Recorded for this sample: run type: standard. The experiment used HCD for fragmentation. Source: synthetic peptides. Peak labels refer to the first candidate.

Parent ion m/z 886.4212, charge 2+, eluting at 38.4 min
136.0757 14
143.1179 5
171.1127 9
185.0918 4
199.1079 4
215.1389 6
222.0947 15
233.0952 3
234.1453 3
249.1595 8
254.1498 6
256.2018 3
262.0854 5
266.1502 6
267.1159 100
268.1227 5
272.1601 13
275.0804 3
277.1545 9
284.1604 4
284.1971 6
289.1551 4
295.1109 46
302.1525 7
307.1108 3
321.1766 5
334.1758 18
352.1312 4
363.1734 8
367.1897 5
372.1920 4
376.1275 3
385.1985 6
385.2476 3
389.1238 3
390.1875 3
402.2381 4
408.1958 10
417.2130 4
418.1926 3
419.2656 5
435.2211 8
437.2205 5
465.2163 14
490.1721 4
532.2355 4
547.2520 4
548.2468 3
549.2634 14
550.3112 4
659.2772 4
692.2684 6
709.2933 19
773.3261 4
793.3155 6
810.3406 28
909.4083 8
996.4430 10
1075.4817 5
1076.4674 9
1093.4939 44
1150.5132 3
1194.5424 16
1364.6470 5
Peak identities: [(136.08, "Imm-Y"), (143.12, "int. LG-CO"), (171.11, "int. LG"), (185.09, "int. PS"), (199.11, "int. TP"), (215.14, "int. IT"), (234.15, "y2"), (249.16, "int. YL-CO"), (254.15, "int. GIT-H2O"), (262.09, "int. TC(+57.02)"), (266.15, "int. PSV-H2O"), (267.12, "a2"), (272.16, "int. GIT"), (275.08, "int. C(+57.02)N"), (277.15, "int. YL"), (284.16, "int. PSV"), (284.20, "int. LGI"), (295.11, "b2"), (321.18, "y3"), (334.18, "int. YLG"), (376.13, "int. TC(+57.02)N"), (385.25, "int. LGIT"), (389.12, "int. C(+57.02)NN"), (390.19, "b3-H2O"), (408.20, "b3"), (417.21, "y4-H2O"), (418.19, "y4-NH3"), (435.22, "y4"), (437.22, "a4"), (465.22, "b4"), (490.17, "int. TC(+57.02)NN"), (532.24, "y5-NH3"), (547.25, "y10(2+)"), (549.26, "y5"), (659.28, "int. PSVTC(+57.02)N"), (692.27, "y6-NH3"), (709.29, "y6"), (793.32, "y7-NH3"), (810.34, "y7"), (909.41, "y8"), (996.44, "y9"), (1075.48, "y10-H2O"), (1076.47, "y10-NH3"), (1093.49, "y10"), (1194.54, "y11"), (1364.65, "y13")]
Proposed peptide: MYLGITPSVTC(+57.02)NNSSK
Confidence: 0.99
Mass error: -0.1 ppm; Intensity explained: 85%; Bonds covered: 13 of 15; Neutral mass: 1770.828 Da; Stretches of unproven order: M1-Y2, S15-K16